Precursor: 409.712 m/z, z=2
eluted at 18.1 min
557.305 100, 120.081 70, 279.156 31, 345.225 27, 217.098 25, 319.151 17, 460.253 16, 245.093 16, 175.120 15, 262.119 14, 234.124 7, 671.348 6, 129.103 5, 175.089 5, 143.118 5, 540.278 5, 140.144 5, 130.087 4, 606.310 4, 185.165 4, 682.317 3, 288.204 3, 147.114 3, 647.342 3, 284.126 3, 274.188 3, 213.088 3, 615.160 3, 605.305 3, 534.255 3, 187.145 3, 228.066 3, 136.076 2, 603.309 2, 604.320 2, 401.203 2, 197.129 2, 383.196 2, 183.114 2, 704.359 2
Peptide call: FNPDAVR
Confidence in the match: 99%
Not ruled out: none in contention
Formula: C36H55N11O11
Calculated mass: 817.4083 Da
Explained intensity: 74%
Bond coverage: 6 of 6
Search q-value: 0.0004
Annotated peaks:
F immonium	120.081
y1	175.120
int. PD	213.088
a2	234.124
b2-NH3	245.093
b2	262.119
y2	274.188
y5 2+	279.156
int. PDA	284.126
y3	345.225
int. PDAV	383.196
precursor-NH3 2+	401.203
y4	460.253
y5-NH3	540.278
y5	557.305
y6	671.348

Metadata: The digestion used trypsin. The measurements used LTQ Orbitrap Elite as the mass spectrometer and HCD for fragmentation.